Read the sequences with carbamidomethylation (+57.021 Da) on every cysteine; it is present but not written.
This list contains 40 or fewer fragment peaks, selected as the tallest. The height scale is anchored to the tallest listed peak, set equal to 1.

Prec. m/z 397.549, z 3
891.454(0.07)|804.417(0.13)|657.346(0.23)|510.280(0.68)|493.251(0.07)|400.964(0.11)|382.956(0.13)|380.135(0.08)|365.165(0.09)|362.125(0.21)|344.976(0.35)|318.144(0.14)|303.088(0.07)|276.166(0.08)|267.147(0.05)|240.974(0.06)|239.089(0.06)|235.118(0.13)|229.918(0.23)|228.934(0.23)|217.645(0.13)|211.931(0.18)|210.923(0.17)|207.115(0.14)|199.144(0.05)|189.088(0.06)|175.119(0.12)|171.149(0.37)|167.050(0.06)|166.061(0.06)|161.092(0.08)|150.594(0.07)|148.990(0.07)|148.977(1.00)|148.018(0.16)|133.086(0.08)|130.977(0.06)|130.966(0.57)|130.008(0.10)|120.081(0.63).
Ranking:
- VVTSFFPHTR - confident
Molecular formula: C56H83N15O14
Intensity explained: 35%
Cleavages seen: 8 of 9
Organism: Aspergillus fumigatus
Precursor neutral mass: 1189.625 Da
Residues whose order the peaks leave open: none
Labelled peaks: 510.280 y4 | 120.081 imm F | 171.149 a2 | 657.346 y5 | 207.115 y3^2 | 804.417 y6 | 175.119 y1 | 276.166 y2 | 493.251 y4-NH3 | 891.454 y7 | 199.144 b2

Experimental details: Organism(s): Aspergillus fumigatus CEA10. Sample details: strain: CEA10; extract: SDS buffer extract. Proteolysis was carried out with trypsin. Acquisition instrument: Q Exactive HF.